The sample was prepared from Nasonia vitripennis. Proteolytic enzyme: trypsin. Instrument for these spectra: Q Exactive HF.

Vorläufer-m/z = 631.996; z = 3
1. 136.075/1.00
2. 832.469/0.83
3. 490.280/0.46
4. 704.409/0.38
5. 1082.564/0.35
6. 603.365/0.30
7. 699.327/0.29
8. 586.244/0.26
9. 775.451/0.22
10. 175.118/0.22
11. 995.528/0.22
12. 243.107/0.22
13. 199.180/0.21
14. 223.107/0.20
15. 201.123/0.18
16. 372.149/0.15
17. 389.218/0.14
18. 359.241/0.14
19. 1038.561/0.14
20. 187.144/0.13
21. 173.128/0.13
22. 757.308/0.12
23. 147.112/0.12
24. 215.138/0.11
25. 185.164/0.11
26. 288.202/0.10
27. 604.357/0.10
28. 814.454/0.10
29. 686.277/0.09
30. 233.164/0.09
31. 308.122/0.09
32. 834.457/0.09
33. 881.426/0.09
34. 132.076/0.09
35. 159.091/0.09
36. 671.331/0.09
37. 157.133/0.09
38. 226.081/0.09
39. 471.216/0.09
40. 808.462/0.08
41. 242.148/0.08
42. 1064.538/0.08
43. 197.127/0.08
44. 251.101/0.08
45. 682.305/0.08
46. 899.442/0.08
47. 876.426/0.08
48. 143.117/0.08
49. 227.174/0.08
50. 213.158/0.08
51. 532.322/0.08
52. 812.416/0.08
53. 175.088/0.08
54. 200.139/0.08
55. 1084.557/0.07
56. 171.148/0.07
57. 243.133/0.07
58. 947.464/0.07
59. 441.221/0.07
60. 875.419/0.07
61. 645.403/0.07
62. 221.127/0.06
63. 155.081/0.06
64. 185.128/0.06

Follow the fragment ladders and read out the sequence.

Since the precursor at m/z 631.996 has charge 3+, its neutral mass is 1892.966 Da.

y ladder (C-terminus first), start = water + proton (19.018):
y1 175.118: +156.100 = R
y2 288.202: +113.084 = L/I
y3 359.241: +71.039 = A
y4 490.280: +131.039 = M
y5 603.365: +113.085 = L/I
y6 704.409: +101.044 = T
y7 775.451: +71.042 = A
y8 832.469: +57.018 = G
y9 995.528: +163.059 = Y
y10 1082.564: +87.036 = S
From the end of the y ladder to the whole peptide (MH+): 811.41 = an unassigned stretch

b fragments, read from the N-terminus, starting with one proton (1.007):
b2 243.107: +242.100 = a gap that could be N + Q
b3 372.149: +129.042 = E
b4 471.216: +99.067 = V
b5 586.244: +115.028 = D
b6 699.327: +113.083 = L/I
b7 812.416: +113.089 = L/I
b8 899.442: +87.026 = S

Reading, N- to C-terminus: [gap 242.100]EVDLLSYGATLMALR (unresolved stretches are given as masses). L is written for L/I.

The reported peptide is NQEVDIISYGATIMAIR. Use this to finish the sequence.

242.100 Da is NQ, whose residues add up to 242.102.
The whole peptide comes to 1892.967 Da, against 1892.966 measured.

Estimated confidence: very high, 99%
Marked peaks: 136.075: imm. Y, 832.469: y8, 490.280: y4, 704.409: y6, 1082.564: y10, 603.365: y5, 699.327: b6, 586.244: b5, 775.451: y7, 175.118: y1, 995.528: y9, 243.107: b2, 199.180: int II-CO, 223.107: int SY-CO, 201.123: int IS, 372.149: b3, 359.241: y3, 187.144: int TI-CO, 173.128: int IS-CO, 215.138: int TI, 288.202: y2, 814.454: y8-H2O, 308.122: int SYG, 881.426: b8-H2O, 671.331: a6, 157.133: int AI-CO, 226.081: b2-NH3, 471.216: b4, 1064.538: y10-H2O, 197.127: int TI-H2O, 251.101: int SY, 682.305: b6-NH3, 899.442: b8, 227.174: int II, 812.416: b7, 185.128: int AI